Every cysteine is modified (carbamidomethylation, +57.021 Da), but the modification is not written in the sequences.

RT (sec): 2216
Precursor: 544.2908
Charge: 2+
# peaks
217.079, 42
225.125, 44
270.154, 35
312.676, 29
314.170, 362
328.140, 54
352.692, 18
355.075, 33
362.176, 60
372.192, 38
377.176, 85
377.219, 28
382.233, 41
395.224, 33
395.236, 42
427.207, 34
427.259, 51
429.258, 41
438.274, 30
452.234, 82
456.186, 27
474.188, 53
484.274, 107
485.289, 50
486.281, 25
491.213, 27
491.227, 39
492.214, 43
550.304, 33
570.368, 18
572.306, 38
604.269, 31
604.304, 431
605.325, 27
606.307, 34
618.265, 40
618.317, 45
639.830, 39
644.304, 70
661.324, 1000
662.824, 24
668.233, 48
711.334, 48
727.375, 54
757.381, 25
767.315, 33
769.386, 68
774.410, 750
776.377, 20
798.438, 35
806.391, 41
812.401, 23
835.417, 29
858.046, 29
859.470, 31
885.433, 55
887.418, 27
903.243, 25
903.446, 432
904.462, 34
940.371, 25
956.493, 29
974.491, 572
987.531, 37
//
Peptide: IAELGLNSDR
P(correct): 99%
Mods: none | Formula: C45H78N14O17 | Mass error: +0.1 ppm | Share of listed intensity explained: 71% | Backbone bonds with an ion: 8 of 9 | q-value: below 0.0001
Fragment assignments: [(314.170, "b(3)"), (377.176, "y(3)"), (427.259, "b(4)"), (452.234, "y(8)^2+"), (474.188, "y(4)-NH3"), (484.274, "b(5)"), (491.227, "y(4)"), (604.304, "y(5)"), (644.304, "y(6)-NH3"), (661.324, "y(6)"), (757.381, "y(7)-NH3"), (774.410, "y(7)"), (798.438, "b(8)"), (885.433, "y(8)-H2O"), (903.446, "y(8)"), (956.493, "y(9)-H2O"), (974.491, "y(9)")]

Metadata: The sample was prepared from Flavobacterium johnsoniae. Experimental condition: medium: CYE medium. Digestion protease: trypsin. The instrument in this experiment was timsTOF Pro.